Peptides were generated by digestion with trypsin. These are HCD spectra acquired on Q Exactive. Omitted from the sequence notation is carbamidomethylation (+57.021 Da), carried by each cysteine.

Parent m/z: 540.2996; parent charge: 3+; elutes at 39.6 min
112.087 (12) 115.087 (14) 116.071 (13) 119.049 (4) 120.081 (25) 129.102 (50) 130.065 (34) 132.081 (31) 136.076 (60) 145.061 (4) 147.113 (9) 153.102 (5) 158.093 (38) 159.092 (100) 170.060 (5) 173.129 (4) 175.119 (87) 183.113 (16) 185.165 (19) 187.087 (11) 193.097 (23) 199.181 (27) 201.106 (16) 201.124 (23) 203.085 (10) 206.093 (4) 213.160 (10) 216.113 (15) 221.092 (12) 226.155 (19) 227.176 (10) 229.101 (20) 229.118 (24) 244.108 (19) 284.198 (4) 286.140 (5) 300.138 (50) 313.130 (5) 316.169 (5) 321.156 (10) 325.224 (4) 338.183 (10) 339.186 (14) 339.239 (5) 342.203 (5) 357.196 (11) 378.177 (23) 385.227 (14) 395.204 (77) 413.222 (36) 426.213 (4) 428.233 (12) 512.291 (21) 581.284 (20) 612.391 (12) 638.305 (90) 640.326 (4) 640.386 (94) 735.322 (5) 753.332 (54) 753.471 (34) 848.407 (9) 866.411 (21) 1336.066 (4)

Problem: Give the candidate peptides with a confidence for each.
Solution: KPMALVILDGWGYR (99%)

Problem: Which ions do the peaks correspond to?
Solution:
159.092 imm. W
640.386 b6
638.305 y5
175.119 y1
395.204 y3
136.076 imm. Y
753.332 y6
300.138 PMA internal
158.093 y1-NH3
413.222 PMAL internal
753.471 b7
199.181 IL-CO internal
229.118 LD internal
193.097 GY-CO internal
378.177 y3-NH3
201.124 LD-CO internal
512.291 PMALV internal
866.411 y7
581.284 y4
229.101 PM internal
244.108 GW internal
226.155 b2
185.165 LV-CO internal
201.106 PM-CO internal
216.113 GW-CO internal
339.186 b3-H2O
428.233 b4
221.092 GY internal
612.391 a6
112.087 imm. R-NH3
357.196 b3
227.176 IL internal
338.183 y2
213.160 LV internal
203.085 MA internal
321.156 y2-NH3
848.407 y7-H2O
316.169 MAL internal
342.203 ILD internal
735.322 y6-H2O
286.140 LDG internal
284.198 ALV internal

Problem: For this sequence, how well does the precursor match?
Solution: Theory gives m/z 540.2973; the error is then +4.2 ppm.